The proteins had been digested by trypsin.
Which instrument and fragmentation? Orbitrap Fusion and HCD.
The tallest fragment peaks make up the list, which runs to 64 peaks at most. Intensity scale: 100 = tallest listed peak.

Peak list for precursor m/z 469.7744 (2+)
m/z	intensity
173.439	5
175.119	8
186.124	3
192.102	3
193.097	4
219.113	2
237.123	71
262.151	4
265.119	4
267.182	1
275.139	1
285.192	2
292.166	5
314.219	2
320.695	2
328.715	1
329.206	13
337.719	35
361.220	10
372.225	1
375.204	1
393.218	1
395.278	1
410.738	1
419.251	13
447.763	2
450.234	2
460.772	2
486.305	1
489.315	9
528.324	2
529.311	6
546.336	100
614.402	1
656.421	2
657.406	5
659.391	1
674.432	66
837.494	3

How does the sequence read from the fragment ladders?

The precursor sits at m/z 469.7744 with charge 2+, so the neutral mass is 937.534 Da.

The y series goes from the C-terminus, and its starting value is water plus a proton (19.018):
y1 175.119: +156.101 = R
y2 262.151: +87.032 = S
y3 361.220: +99.069 = V
y4 489.315: +128.095 = K
y5 546.336: +57.021 = G
y6 674.432: +128.096 = K
y7 837.494: +163.062 = Y
From the final y ion to the full peptide (MH+): 101.05 = T

The b series goes from the N-terminus, and its starting value is a proton (1.007):
b2 265.119: +264.112 = tentatively T + Y, order unknown
b3 393.218: +128.099 = K
b4 450.234: +57.016 = G

Matched peptide: TYKGKVSR. Calculated mass: 937.535 Da.

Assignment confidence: secure, 99%
Peak assignments: {"y1": 175.119, "int. KG": 186.124, "a2": 237.123, "y2": 262.151, "b2": 265.119, "int. GKV": 285.192, "int. YK": 292.166, "int. KGK": 314.219, "y6-H2O++": 328.715, "y6-NH3++": 329.206, "y6++": 337.719, "y3": 361.220, "int. GKVS": 372.225, "b3-H2O": 375.204, "b3": 393.218, "y7-NH3++": 410.738, "y7++": 419.251, "b4": 450.234, "prec-H2O++": 460.772, "y4": 489.315, "y5-H2O": 528.324, "y5-NH3": 529.311, "y5": 546.336, "y6-H2O": 656.421, "y6-NH3": 657.406, "b6-H2O": 659.391, "y6": 674.432, "y7": 837.494}